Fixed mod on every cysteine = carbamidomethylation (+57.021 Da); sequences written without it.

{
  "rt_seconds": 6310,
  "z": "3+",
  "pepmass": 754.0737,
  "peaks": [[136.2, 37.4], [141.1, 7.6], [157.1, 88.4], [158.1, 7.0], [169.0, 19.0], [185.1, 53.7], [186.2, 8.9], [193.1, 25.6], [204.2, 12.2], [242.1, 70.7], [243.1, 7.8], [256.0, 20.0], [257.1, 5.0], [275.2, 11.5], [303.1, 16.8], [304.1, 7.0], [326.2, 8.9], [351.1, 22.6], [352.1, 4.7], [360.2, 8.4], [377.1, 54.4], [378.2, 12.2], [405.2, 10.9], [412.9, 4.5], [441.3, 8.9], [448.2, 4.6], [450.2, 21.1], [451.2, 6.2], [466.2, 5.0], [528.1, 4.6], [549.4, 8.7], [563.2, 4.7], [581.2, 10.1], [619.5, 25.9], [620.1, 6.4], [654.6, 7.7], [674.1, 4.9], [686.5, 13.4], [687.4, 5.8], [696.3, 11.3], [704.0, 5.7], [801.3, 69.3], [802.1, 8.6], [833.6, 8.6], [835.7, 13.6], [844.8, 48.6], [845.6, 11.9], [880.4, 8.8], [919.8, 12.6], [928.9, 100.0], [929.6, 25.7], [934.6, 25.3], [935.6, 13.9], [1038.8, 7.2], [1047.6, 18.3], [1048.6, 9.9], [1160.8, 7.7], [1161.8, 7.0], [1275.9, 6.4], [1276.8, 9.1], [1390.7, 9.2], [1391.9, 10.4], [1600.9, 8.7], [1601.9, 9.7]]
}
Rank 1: AIGYPASPLDDLLTFHVVFGK 99%
Modifications: none
Elemental formula: C108H162N24O29
Calculated mass: 2259.1940 Da
Error: +2.3 ppm
Matched intensity: 76%
Backbone bonds with an ion: 17 of 20
Order not shown by the fragments: A1-I2, P8-L9, G20-K21
Peak identities: Y immonium 136.2, a2 157.1, b2 185.1, y2 204.2, b3 242.1, y5++ 275.2, y3 351.1, y3 13C 352.1, a4 377.1, b4 405.2, y4 450.2, y4 13C 451.2, y5 549.4, y10++ or y16-H2O+++ 581.2, y17+++ 619.5, y6 686.5, y6 13C 687.4, y12++ 696.3, y14++ 801.3, y7 833.6, y15-H2O++ 835.7, y15++ 844.8, y16++ 880.4, y17-H2O++ 919.8, y17++ 928.9, y8 934.6, y8 13C 935.6, y19++ 1038.8, y9 1047.6, y9 13C 1048.6, y10 1160.8, y10 13C 1161.8, y11 1275.9, y12 1390.7, y14 1600.9, y14 13C 1601.9

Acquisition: The biological source of the sample is Methylorubrum extorquens PA1. Digestion was done with trypsin. The peptide ions were fragmented by HCD; the mass spectrometer was Orbitrap Fusion. The fragment scans are low resolution (about ±0.5 m/z).